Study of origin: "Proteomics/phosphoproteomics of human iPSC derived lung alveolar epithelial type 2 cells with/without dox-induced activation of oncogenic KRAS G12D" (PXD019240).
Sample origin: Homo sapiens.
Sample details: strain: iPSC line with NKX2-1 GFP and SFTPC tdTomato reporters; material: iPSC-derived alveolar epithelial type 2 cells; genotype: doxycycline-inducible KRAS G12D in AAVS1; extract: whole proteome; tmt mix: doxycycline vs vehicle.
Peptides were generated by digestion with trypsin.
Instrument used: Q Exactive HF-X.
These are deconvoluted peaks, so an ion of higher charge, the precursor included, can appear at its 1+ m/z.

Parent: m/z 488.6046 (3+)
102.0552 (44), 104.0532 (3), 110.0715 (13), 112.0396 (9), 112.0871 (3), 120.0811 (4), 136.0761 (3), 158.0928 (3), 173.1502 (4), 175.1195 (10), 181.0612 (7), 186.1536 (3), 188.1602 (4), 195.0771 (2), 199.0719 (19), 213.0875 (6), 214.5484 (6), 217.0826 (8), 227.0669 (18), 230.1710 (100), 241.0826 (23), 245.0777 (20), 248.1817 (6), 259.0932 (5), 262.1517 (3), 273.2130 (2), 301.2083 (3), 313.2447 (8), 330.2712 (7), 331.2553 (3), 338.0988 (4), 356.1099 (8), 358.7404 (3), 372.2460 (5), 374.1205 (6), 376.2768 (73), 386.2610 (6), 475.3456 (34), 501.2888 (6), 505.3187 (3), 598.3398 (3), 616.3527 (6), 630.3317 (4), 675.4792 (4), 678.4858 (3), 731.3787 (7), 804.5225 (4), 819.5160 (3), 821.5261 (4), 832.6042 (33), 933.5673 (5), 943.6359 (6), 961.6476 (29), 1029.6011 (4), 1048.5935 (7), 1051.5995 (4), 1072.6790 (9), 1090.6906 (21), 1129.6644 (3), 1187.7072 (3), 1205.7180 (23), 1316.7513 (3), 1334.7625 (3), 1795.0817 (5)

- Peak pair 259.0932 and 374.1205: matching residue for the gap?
  The gap comes to 115.0273. The residue that fits is aspartate (D), residue mass 115.0269.

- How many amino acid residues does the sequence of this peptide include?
  It has 8 residues.

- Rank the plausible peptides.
  (+42.01)-SEDEEK(+229.16)VK(+229.16)
P(correct): 99%

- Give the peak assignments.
  a1+ 102.06, internal ED-CO 217.08, internal ED-H2O 227.07, whole tag 230.17, b2-H2O+ 241.08, internal ED 245.08, b2+ 259.09, b3-H2O+ 356.11, b3+ 374.12, y1+ 376.28, y2+ 475.35, internal EEK(+229.16)-H2O 598.34, internal EEK(+229.16) 616.35, internal DEEK(+229.16) 731.38, y3+ 832.60, y4-H2O+ 943.64, y4+ 961.65, y5-H2O+ 1072.68, y5+ 1090.69, y6-H2O+ 1187.71, y6+ 1205.72, y7-H2O+ 1316.75, y7+ 1334.76

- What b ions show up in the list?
  b2 and b3.

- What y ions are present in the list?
  y1, y2, y3, y4, y5, y6 and y7.

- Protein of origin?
  Syntaxin-17 (STX17, P56962), residues 2 to 9.

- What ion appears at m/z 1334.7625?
  You are looking at y7+ at m/z 1334.7625, which corresponds to the last 7 residues (EDEEKVK), charge 1+.